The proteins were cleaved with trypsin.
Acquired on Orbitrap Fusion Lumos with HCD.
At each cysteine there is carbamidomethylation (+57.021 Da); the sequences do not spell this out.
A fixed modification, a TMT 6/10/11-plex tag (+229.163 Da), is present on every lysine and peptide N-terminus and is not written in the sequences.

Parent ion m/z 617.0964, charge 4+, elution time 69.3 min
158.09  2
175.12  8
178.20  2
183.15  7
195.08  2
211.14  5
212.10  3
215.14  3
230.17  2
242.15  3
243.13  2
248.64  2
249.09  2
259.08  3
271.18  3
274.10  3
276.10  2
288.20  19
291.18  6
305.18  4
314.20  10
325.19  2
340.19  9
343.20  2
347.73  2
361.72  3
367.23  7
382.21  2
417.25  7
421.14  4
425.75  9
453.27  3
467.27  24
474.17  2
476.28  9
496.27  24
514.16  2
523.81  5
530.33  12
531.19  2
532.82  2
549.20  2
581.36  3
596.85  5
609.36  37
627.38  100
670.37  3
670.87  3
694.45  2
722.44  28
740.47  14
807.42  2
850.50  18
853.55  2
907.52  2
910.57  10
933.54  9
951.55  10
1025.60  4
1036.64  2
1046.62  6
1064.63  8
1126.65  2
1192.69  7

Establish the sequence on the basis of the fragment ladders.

The precursor m/z of 617.0964 at charge 4+ translates to a neutral mass of 2464.356 Da.

y ions read from the C-terminal end; the starting point is water plus a proton (19.018):
y1 175.12: +156.10 = R
y2 288.20: +113.08 = L/I
y3 417.25: +129.05 = E
y4 530.33: +113.08 = L/I
y5 627.38: +97.05 = P
y6 740.47: +113.09 = L/I
y7 853.55: +113.08 = L/I
y8 910.57: +57.02 = G
y9 1025.60: +115.03 = D
y10 1126.65: +101.05 = T
From: last y ion; to: whole peptide (MH+); difference: 1338.71 = a gap, not read here

b series, read from the N-terminus, starting from a proton (1.007):
b1 367.23: +366.22 = H with the terminal +229.16
b2 496.27: +129.04 = E
b3 609.36: +113.09 = L/I
b4 722.44: +113.08 = L/I
b5 850.50: +128.06 = Q
b6 951.55: +101.05 = T
b7 1064.63: +113.08 = L/I
b8 1192.69: +128.06 = Q

Across the two ladders, b 1192.69 to the complement of y 1126.65: 147.03 = M(+15.99)

This spectrum was matched to HEIIQTLQM[+15.9949]TDGLIPLEIR, which has a computed mass of 2464.356 Da. The masses do not tell L from I, so that choice is not read from the ladders.

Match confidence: 0.99
Fragment annotation: 627.38 (y5), 609.36 (b3), 722.44 (b4), 496.27 (b2), 467.27 (b6-H2O^2+), 288.20 (y2), 850.50 (b5), 740.47 (y6), 530.33 (y4), 910.57 (y8), 951.55 (b6), 314.20 (y5^2+), 933.54 (b6-H2O), 476.28 (b6^2+), 340.19 (internal-PLE), 425.75 (b5^2+), 1064.63 (b7), 175.12 (y1), 183.15 (internal-IP-CO), 1192.69 (b8), 367.23 (b1), 417.25 (y3), 1046.62 (b7-H2O), 211.14 (internal-IP), 596.85 (b8^2+), 523.81 (b7-H2O^2+), 305.18 (b3^2+), 421.14 (internal-M[+15.9949]TDG), 1025.60 (y9), 670.87 (b9^2+ M+1), 581.36 (a3), 453.27 (internal-IPLE), 361.72 (b4^2+), 242.15 (internal-IQ), 215.14 (internal-TL), 274.10 (internal-TDG), 271.18 (y2-NH3), 670.37 (b9^2+), 325.19 (internal-IQT-H2O), 343.20 (internal-IQT), 230.17 (tag ion), 249.09 (internal-M[+15.9949]T), 158.09 (y1-NH3), 1126.65 (y10), 276.10 (internal-QM[+15.9949]), 694.45 (a4), 248.64 (b2^2+), 243.13 (internal-EI), 853.55 (y7), 532.82 (b7^2+), 1036.64 (a7)